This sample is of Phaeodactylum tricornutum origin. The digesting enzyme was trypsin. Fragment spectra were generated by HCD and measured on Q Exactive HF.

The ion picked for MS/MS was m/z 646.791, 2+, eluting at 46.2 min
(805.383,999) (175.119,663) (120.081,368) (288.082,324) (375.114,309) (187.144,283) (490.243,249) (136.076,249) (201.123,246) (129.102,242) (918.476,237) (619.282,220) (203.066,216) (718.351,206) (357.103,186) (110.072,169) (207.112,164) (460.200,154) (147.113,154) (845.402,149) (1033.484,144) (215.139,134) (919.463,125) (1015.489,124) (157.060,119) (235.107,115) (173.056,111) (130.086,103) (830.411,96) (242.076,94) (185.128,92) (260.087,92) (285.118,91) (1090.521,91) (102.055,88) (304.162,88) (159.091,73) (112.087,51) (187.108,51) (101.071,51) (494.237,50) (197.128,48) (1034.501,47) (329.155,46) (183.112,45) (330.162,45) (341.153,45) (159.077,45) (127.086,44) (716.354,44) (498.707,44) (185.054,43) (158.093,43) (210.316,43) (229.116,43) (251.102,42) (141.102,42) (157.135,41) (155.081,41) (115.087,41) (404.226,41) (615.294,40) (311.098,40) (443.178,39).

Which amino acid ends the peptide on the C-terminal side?
That is arginine (R).

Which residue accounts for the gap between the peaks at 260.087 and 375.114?
Gap: 115.027 | Match: aspartate (D) | Residue mass: 115.027

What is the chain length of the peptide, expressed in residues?
11 residues.

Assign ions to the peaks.
102.06 imm. E, 112.09 imm. R-NH3, 158.09 y(1)-NH3, 159.09 imm. W, 173.06 int N(deam)G, 175.12 y(1), 183.11 int IS-H2O, 185.05 b(2)-H2O, 187.11 int SV, 201.12 int IS, 203.07 b(2), 229.12 int DI, 242.08 b(3)-H2O, 260.09 b(3), 288.08 int N(deam)GD, 304.16 y(2), 357.10 b(4)-H2O, 375.11 b(4), 490.24 y(3), 619.28 y(4), 718.35 y(5), 805.38 y(6), 1015.49 y(8)-H2O, 1033.48 y(8), 1090.52 y(9)

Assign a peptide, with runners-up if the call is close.
* SN(deam)GDISVEWER [very strong]

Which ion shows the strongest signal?
What appears at m/z 805.383 is y(6), namely the last 6 residues (SVEWER), charge 1+.

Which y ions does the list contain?
y1, y2, y3, y4, y5, y6, y8 and y9.